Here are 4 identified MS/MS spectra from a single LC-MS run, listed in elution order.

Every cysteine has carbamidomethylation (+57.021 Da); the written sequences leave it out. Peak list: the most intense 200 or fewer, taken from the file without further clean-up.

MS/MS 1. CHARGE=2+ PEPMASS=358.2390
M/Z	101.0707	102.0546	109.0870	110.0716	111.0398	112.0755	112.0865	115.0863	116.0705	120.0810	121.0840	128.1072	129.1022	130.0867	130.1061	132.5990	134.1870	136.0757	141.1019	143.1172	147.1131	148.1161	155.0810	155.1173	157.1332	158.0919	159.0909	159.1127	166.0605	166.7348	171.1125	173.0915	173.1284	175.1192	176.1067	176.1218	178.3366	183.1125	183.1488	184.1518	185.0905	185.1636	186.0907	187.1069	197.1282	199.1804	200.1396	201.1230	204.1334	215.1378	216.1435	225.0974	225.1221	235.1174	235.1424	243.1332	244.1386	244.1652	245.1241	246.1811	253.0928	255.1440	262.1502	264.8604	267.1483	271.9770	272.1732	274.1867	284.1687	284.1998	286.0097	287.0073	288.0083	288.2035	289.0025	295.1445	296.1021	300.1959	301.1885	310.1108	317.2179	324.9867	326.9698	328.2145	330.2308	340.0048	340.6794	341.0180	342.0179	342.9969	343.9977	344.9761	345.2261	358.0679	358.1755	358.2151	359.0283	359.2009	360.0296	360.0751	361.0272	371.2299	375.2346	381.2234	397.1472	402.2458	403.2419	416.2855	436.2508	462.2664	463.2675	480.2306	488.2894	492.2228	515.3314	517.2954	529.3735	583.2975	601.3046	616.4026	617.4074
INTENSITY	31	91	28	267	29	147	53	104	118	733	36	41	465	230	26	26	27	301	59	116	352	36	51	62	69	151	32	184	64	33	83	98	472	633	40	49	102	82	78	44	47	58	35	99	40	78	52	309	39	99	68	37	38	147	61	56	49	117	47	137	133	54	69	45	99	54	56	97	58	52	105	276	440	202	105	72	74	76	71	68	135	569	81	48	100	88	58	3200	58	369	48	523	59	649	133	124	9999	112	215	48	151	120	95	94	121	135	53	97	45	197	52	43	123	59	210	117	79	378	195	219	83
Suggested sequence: VSLVAVK
Estimated probability: 0.90
Alternatives: none close
Formula: C33H62N8O9 | Backbone bonds with an ion: 6 of 6 | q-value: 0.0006 | Protein: Trk system potassium uptake protein TrkA (VC_0043, Q9KVU6)
Assigned peaks: [(147.11, "y1"), (246.18, "y2"), (317.22, "y3"), (416.29, "y4"), (529.37, "y5"), (616.40, "y6"), (187.11, "b2"), (300.20, "b3"), (129.10, "y1-H2O"), (130.09, "y1-NH3"), (159.11, "a2"), (130.11, "y1-H2O iso1"), (148.12, "y1 iso1"), (617.41, "y6 iso1")]

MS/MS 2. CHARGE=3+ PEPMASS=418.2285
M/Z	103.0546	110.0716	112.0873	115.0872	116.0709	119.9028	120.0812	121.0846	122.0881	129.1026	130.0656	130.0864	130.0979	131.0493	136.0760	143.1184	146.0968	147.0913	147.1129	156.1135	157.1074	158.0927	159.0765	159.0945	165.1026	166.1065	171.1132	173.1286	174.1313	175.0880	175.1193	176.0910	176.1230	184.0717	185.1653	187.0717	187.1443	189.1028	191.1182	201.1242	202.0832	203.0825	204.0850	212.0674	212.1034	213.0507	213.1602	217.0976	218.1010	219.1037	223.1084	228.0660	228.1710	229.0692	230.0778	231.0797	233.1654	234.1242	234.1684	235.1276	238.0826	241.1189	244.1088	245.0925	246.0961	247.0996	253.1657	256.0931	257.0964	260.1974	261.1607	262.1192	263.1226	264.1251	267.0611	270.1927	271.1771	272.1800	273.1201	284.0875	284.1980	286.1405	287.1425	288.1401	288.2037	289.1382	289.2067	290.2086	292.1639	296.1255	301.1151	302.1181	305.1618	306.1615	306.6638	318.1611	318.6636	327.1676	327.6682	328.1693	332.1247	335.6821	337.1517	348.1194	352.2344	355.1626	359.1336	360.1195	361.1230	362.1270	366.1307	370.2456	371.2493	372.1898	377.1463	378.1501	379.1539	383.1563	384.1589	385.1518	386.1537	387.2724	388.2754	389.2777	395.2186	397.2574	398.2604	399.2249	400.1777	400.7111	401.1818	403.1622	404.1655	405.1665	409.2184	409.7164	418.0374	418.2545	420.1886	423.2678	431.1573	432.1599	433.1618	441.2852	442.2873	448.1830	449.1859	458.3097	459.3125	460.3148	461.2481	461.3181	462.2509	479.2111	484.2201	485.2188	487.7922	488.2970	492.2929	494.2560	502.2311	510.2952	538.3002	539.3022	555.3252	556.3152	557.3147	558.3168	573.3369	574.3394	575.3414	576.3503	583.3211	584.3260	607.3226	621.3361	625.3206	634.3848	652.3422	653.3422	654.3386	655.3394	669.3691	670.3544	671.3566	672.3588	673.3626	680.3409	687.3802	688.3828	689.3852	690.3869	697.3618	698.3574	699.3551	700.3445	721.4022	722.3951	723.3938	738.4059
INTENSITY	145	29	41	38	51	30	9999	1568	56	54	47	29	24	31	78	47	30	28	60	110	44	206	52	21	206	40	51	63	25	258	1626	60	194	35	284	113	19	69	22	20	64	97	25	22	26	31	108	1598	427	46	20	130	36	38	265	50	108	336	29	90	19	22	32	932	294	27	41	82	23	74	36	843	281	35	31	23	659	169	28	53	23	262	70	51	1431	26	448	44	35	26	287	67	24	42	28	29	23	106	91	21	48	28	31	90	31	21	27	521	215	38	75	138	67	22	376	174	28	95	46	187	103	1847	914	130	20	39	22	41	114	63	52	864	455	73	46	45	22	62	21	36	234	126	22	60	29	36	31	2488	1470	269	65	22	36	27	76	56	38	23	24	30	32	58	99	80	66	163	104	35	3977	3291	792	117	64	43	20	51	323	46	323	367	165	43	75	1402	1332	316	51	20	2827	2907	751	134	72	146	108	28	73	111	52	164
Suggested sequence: SIPWVSHASIR
Estimated probability: 0.90
Alternatives: none close
Formula: C57H89N17O15 | Backbone bonds with an ion: 5 of 10 | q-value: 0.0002 | Protein: Cell division protein FtsQ (ftsQ, Q9KPG9)
Assigned peaks: [(175.12, "y1"), (288.20, "y2"), (292.16, "y5^2"), (335.68, "y6^2"), (201.12, "b2"), (583.32, "b5"), (670.35, "b6"), (157.11, "y1-H2O"), (158.09, "y1-NH3"), (270.19, "y2-H2O"), (271.18, "y2-NH3"), (653.34, "y6-NH3"), (327.17, "y6-NH3^2"), (652.34, "b6-H2O"), (173.13, "a2"), (555.33, "a5"), (110.07, "Imm-H"), (112.09, "Imm-R-NH3"), (159.09, "y1-NH3 iso1"), (176.12, "y1 iso1"), (272.18, "y2-NH3 iso1"), (289.21, "y2 iso1"), (290.21, "y2 iso2"), (327.67, "y6-NH3^2 iso1"), (328.17, "y6-NH3^2 iso2"), (584.33, "b5 iso1")]
Further peaks fit a co-eluting peptide: FNDAVLR, charge 2, m/z 417.73; its peaks: b2 262.12, b3 377.15, y3 387.27, b4 448.18, y4 458.31, y5 573.34, y6 687.38

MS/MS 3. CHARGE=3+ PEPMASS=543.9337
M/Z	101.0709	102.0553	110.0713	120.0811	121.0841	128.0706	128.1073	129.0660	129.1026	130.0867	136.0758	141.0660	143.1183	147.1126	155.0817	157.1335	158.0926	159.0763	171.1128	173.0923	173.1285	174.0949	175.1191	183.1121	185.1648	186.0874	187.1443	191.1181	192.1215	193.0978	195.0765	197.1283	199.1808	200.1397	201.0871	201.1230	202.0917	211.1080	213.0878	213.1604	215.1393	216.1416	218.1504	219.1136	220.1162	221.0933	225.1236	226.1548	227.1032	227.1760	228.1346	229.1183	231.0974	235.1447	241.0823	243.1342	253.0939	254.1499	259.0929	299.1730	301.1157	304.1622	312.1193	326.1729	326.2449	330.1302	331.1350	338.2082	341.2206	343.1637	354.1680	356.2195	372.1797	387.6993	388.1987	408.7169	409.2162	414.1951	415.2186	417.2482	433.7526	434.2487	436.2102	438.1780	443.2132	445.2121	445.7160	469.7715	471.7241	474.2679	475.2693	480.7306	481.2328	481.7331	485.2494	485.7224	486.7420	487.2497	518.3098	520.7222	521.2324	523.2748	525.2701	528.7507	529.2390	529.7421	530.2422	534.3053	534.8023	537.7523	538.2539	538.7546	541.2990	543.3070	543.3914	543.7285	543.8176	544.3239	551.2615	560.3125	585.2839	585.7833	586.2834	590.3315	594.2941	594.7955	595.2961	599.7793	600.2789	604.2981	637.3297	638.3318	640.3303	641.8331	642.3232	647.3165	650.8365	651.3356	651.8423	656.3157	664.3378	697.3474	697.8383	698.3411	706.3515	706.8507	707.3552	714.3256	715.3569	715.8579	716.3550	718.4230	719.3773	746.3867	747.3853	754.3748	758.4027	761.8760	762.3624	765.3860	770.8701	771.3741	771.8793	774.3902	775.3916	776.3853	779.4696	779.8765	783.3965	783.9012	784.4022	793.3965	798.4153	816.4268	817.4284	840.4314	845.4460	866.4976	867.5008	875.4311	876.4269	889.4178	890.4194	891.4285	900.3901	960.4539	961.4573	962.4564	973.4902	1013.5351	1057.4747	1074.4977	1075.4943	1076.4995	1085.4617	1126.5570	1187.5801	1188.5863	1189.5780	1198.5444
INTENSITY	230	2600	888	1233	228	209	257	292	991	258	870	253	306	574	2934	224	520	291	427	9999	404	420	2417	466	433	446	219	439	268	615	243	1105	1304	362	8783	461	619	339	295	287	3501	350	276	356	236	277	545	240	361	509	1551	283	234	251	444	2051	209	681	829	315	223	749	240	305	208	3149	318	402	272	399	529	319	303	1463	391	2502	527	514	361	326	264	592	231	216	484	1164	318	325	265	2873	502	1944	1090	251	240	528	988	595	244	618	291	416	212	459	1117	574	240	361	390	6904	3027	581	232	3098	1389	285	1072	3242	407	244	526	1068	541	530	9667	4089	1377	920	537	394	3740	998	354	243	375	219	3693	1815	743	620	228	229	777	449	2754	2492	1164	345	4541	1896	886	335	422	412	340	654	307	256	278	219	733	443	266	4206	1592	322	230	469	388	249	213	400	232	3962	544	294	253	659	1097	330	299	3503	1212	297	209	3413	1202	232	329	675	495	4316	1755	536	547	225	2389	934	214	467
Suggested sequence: AEEILNADHYGLER
Estimated probability: 0.99
Alternatives: none close
Formula: C70H108N20O25 | Backbone bonds with an ion: 13 of 13 | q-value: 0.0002 | Protein: Lon protease (lon, Q9KQS8)
Assigned peaks: [(175.12, "y1"), (304.16, "y2"), (417.25, "y3"), (474.27, "y4"), (637.33, "y5"), (774.39, "y6"), (387.70, "y6^2"), (889.42, "y7"), (445.21, "y7^2"), (960.45, "y8"), (480.73, "y8^2"), (1074.50, "y9"), (537.75, "y9^2"), (1187.58, "y10"), (594.29, "y10^2"), (650.84, "y11^2"), (715.36, "y12^2"), (779.88, "y13^2"), (201.09, "b2"), (330.13, "b3"), (443.21, "b4"), (158.09, "y1-NH3"), (436.21, "y7-H2O^2"), (471.72, "y8-H2O^2"), (1057.47, "y9-NH3"), (528.75, "y9-H2O^2"), (529.24, "y9-NH3^2"), (585.28, "y10-H2O^2"), (585.78, "y10-NH3^2"), (641.83, "y11-H2O^2"), (642.32, "y11-NH3^2"), (706.35, "y12-H2O^2"), (770.87, "y13-H2O^2"), (312.12, "b3-H2O"), (173.09, "a2"), (415.22, "a4"), (143.12, "internal-GL-CO"), (171.11, "internal-GL"), (186.09, "internal-NA"), (193.10, "internal-YG-CO"), (199.18, "internal-IL-CO"), (200.14, "internal-LN-CO"), (215.14, "internal-EI-CO"), (221.09, "internal-YG"), (225.12, "internal-EI-H2O"), (227.18, "internal-IL"), (228.13, "internal-LN"), (231.10, "internal-EE-CO"), (241.08, "internal-EE-H2O"), (243.13, "internal-EI"), (253.09, "internal-DH"), (259.09, "internal-EE"), (299.17, "internal-LNA"), (301.12, "internal-NAD"), (338.21, "internal-EIL-H2O"), (341.22, "internal-ILN"), (354.17, "internal-EEI-H2O"), (356.22, "internal-EIL"), (372.18, "internal-EEI"), (102.06, "Imm-E"), (110.07, "Imm-H"), (136.08, "Imm-Y"), (174.09, "a2 iso1"), (202.09, "b2 iso1"), (216.14, "internal-EI-CO iso1"), (331.14, "b3 iso1"), (388.20, "y6^2 iso1"), (445.72, "y7^2 iso1"), (475.27, "y4 iso1"), (481.23, "y8^2 iso1"), (481.73, "y8^2 iso2"), (529.74, "y9-NH3^2 iso1"), (530.24, "y9-NH3^2 iso2"), (538.25, "y9^2 iso1"), (538.75, "y9^2 iso2"), (586.28, "y10-NH3^2 iso1"), (594.80, "y10^2 iso1"), (595.30, "y10^2 iso2"), (638.33, "y5 iso1"), (651.34, "y11^2 iso1"), (651.84, "y11^2 iso2"), (706.85, "y12-H2O^2 iso1"), (707.36, "y12-H2O^2 iso2"), (715.86, "y12^2 iso1"), (716.36, "y12^2 iso2"), (771.37, "y13-H2O^2 iso1"), (771.88, "y13-H2O^2 iso2"), (775.39, "y6 iso1"), (890.42, "y7 iso1"), (891.43, "y7 iso2"), (961.46, "y8 iso1"), (962.46, "y8 iso2"), (1075.49, "y9 iso1"), (1076.50, "y9 iso2"), (1188.59, "y10 iso1")]

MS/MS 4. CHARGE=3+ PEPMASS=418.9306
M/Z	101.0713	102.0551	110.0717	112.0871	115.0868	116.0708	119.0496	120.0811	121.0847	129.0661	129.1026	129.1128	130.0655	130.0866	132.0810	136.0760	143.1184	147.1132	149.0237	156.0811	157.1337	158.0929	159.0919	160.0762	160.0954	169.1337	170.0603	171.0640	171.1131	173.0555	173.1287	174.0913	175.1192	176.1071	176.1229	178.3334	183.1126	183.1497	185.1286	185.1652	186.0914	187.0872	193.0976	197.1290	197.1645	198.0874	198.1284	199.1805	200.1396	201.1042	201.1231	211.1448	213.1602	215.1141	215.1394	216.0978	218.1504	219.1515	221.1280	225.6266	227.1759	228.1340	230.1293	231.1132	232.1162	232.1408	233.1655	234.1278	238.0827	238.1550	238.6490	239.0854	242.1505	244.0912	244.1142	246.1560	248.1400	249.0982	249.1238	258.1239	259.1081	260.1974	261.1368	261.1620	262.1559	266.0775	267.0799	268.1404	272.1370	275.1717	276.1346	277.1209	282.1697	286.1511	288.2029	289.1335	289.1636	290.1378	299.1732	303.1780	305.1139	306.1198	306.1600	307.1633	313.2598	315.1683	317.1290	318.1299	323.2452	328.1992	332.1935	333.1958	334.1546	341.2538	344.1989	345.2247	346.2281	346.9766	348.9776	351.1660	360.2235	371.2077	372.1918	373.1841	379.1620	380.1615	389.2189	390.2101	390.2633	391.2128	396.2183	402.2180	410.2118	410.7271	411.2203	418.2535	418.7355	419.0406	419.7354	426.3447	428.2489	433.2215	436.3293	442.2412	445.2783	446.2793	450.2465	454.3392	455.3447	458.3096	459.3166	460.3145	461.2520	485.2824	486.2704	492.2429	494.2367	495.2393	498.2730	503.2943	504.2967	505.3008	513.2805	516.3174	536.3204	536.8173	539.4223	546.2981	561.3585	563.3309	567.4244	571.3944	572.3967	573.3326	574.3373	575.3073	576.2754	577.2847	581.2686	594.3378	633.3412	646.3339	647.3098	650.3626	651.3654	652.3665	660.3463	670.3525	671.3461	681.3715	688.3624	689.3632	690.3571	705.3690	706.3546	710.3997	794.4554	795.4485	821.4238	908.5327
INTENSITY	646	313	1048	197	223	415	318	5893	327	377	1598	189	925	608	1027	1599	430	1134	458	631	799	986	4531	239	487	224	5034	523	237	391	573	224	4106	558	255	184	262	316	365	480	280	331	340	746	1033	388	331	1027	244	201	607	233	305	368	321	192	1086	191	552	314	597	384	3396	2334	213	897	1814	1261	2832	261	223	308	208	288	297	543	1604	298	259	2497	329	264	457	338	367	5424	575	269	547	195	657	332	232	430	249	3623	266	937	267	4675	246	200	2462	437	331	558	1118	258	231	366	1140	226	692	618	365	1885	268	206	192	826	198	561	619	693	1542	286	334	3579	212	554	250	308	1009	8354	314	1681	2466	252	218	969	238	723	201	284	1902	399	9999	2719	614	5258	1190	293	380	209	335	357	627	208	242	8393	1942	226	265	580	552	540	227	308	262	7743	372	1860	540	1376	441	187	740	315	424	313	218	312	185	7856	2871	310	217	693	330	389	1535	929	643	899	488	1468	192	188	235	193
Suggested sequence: KVLLIDGALNAK
Estimated probability: 0.90
Alternatives: none close
Formula: C57H103N15O16 | Backbone bonds with an ion: 9 of 11 | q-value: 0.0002 | Protein: Aldehyde-alcohol dehydrogenase (VC_2033, Q9KQG5)
Assigned peaks: [(147.11, "y1"), (218.15, "y2"), (332.19, "y3"), (445.28, "y4"), (516.32, "y5"), (573.33, "y6"), (688.36, "y7"), (341.25, "b3"), (454.34, "b4"), (567.42, "b5"), (129.10, "y1-H2O"), (130.09, "y1-NH3"), (200.14, "y2-H2O"), (201.12, "y2-NH3"), (315.17, "y3-NH3"), (428.25, "y4-NH3"), (670.35, "y7-H2O"), (211.14, "b2-NH3"), (323.25, "b3-H2O"), (436.33, "b4-H2O"), (313.26, "a3"), (426.34, "a4"), (219.15, "y2 iso1"), (333.20, "y3 iso1"), (446.28, "y4 iso1"), (455.34, "b4 iso1"), (574.34, "y6 iso1"), (689.36, "y7 iso1")]

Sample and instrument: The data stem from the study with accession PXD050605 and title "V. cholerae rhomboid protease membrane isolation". Sample: Vibrio cholerae O1 biovar El Tor str. N16961. Cells lysed by French Press, membranes pelleted by ultracentrifugation, SDS-PAGE gel cut into 10 bands, in-gel trypsin digestion, nanoLC-MS/MS on Orbitrap Fusion Lumos, data-dependent acquisition. The proteins had been digested by trypsin. Instrument = Orbitrap Fusion Lumos.